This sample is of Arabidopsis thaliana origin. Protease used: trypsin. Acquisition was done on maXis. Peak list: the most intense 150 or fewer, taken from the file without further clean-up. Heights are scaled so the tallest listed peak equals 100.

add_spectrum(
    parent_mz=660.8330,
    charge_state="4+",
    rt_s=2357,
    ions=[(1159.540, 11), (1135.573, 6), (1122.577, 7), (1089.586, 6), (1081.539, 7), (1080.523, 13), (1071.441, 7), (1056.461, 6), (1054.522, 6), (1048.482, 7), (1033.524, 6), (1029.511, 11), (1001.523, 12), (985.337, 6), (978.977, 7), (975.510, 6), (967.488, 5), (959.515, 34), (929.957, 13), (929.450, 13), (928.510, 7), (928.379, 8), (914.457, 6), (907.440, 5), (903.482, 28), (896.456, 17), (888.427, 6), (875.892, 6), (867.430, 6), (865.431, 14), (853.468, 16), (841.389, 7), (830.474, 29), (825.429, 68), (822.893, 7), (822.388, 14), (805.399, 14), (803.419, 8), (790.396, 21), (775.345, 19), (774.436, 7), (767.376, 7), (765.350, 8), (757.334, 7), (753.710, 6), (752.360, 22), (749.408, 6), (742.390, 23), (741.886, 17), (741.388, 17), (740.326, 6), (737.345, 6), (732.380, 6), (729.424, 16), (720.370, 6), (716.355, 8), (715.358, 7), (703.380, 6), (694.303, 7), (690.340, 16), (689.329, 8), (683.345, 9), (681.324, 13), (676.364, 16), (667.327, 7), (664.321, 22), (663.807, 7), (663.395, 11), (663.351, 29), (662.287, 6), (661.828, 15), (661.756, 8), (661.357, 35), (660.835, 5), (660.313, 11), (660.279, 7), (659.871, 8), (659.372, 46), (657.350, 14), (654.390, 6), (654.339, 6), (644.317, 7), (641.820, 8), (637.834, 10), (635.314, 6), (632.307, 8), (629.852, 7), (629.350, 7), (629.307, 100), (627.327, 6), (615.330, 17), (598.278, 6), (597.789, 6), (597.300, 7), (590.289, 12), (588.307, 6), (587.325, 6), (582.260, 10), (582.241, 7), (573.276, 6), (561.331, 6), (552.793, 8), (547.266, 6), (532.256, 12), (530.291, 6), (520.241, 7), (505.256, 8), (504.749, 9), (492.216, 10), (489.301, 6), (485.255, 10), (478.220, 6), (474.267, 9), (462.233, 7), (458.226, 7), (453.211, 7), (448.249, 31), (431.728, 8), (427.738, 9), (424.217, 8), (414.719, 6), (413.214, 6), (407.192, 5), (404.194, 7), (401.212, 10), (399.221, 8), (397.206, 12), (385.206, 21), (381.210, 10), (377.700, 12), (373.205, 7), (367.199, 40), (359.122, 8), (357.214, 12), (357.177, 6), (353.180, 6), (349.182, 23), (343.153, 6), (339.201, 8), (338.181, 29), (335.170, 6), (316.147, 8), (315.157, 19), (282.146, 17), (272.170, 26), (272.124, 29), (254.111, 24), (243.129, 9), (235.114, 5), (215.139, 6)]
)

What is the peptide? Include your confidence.
SPSLPTTVSSSDPHLTHAPVPMEPR (0.99)

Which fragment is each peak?
- b3-H2O+, 254.111
- b3+, 272.124
- y2+, 272.170
- y5++, 315.157
- a4+, 357.214
- b4-H2O+, 367.199
- b4+, 385.206
- int(SLPT), 399.221
- y3+, 401.212
- y7++, 413.214
- y4+, 532.256
- y11-H2O++, 615.330
- y5+, 629.307
- int(PHLTHA), 657.350
- p++++, 660.835
- y20+++, 720.370
- y13-H2O++, 732.380
- y13++, 741.388
- y13++ iso1, 741.886
- y13++ iso2, 742.390
- b23+++, 790.396
- y7+, 825.429
- y8+, 896.456
- y17++, 929.450
- y17++ iso1, 929.957
- y18++, 978.977
- y19++, 1029.511
- y9+, 1033.524
- b12+, 1159.540

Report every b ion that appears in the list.
b3, b4, b12 and b23.

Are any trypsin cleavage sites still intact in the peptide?
None present.

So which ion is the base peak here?
At m/z 629.307 the ion is y5+, which denotes the last 5 residues (PMEPR), charge 1+.

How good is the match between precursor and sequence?
The expected m/z is 660.8326, making the error +0.6 ppm.